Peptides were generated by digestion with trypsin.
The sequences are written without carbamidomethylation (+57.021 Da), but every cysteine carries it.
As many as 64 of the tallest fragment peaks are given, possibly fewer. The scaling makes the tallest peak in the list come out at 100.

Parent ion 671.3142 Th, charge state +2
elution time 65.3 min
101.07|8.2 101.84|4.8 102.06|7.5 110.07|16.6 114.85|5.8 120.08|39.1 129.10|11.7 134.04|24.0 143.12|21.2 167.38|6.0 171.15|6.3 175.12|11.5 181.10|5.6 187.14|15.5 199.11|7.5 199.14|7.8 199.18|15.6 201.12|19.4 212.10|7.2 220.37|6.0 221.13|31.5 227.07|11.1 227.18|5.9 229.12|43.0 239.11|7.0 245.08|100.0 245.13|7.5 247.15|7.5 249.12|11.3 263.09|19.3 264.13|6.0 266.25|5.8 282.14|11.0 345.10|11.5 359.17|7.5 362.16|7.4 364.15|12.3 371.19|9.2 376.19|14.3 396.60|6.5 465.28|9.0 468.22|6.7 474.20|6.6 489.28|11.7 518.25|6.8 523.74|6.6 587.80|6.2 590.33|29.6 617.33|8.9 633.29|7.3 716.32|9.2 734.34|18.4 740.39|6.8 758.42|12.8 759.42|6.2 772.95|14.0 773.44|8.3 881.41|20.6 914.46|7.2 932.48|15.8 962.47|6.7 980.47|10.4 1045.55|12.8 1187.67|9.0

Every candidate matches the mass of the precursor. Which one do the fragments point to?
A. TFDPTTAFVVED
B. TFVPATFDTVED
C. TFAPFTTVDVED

Answer: A
Matched ions (b and y): 8 for A, 6 for B and 5 for C.

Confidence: 99%
Peaks accounted for: 245.08 (y2-H2O), 120.08 (imm. F), 221.13 (a2), 134.04 (y1), 881.41 (b8), 263.09 (y2), 734.34 (b7), 364.15 (b3), 249.12 (b2), 980.47 (b9), 716.32 (b7-H2O), 371.19 (internal PTTA), 617.33 (internal PTTAFV), 102.06 (imm. E), 362.16 (y3), 962.47 (b9-H2O)